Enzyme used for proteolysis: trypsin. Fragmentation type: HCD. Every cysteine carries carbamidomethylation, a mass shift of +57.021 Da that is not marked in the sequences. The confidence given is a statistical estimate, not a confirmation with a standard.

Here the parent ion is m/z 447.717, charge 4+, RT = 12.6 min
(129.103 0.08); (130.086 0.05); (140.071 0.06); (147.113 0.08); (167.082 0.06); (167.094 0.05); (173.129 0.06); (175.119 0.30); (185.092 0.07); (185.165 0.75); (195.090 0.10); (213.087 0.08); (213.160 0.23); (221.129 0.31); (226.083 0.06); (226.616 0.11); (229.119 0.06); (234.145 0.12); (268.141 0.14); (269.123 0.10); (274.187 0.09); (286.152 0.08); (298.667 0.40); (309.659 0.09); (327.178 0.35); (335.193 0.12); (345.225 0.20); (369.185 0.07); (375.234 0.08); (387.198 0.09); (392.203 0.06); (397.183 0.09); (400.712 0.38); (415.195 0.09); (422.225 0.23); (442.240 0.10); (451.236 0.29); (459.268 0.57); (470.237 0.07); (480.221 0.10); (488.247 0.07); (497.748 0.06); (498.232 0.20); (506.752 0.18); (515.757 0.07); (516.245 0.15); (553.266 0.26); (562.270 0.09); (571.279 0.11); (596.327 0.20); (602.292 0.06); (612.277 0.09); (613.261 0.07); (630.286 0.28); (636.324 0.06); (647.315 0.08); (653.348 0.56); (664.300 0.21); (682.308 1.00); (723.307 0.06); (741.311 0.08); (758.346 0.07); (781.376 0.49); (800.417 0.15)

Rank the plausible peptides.
ERETNQETFGHNAVR
Match confidence: 99%

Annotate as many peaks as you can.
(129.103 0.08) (?); (130.086 0.05) (?); (140.071 0.06) (?); (147.113 0.08) (?); (167.082 0.06) (?); (167.094 0.05) (?); (173.129 0.06) (?); (175.119 0.30) (y1); (185.092 0.07) (?); (185.165 0.75) (?); (195.090 0.10) (?); (213.087 0.08) (?); (213.160 0.23) (?); (221.129 0.31) (?); (226.083 0.06) (?); (226.616 0.11) (?); (229.119 0.06) (?); (234.145 0.12) (?); (268.141 0.14) (b2-H2O); (269.123 0.10) (b2-NH3); (274.187 0.09) (y2); (286.152 0.08) (b2); (298.667 0.40) (y5 2+); (309.659 0.09) (?); (327.178 0.35) (y6 2+); (335.193 0.12) (?); (345.225 0.20) (y3); (369.185 0.07) (?); (375.234 0.08) (?); (387.198 0.09) (a3); (392.203 0.06) (y7-NH3 2+); (397.183 0.09) (b3-H2O); (400.712 0.38) (y7 2+); (415.195 0.09) (b3); (422.225 0.23) (?); (442.240 0.10) (y4-NH3); (451.236 0.29) (y8 2+); (459.268 0.57) (y4); (470.237 0.07) (?); (480.221 0.10) (?); (488.247 0.07) (a4); (497.748 0.06) (?); (498.232 0.20) (b4-H2O); (506.752 0.18) (y9-H2O 2+); (515.757 0.07) (y9 2+); (516.245 0.15) (b4); (553.266 0.26) (?); (562.270 0.09) (?); (571.279 0.11) (y10-NH3 2+); (596.327 0.20) (y5); (602.292 0.06) (a5); (612.277 0.09) (b5-H2O); (613.261 0.07) (b5-NH3); (630.286 0.28) (b5); (636.324 0.06) (y6-NH3); (647.315 0.08) (?); (653.348 0.56) (y6); (664.300 0.21) (?); (682.308 1.00) (?); (723.307 0.06) (?); (741.311 0.08) (b6-NH3); (758.346 0.07) (b6); (781.376 0.49) (?); (800.417 0.15) (y7)
Likely also present: IVEMSTSK [z=2] - 147.113 [y1] | 213.160 [b2] | 234.145 [y2] | 335.193 [y3] | 422.225 [y4] | 553.266 [y5] | 682.308 [y6] | 781.376 [y7]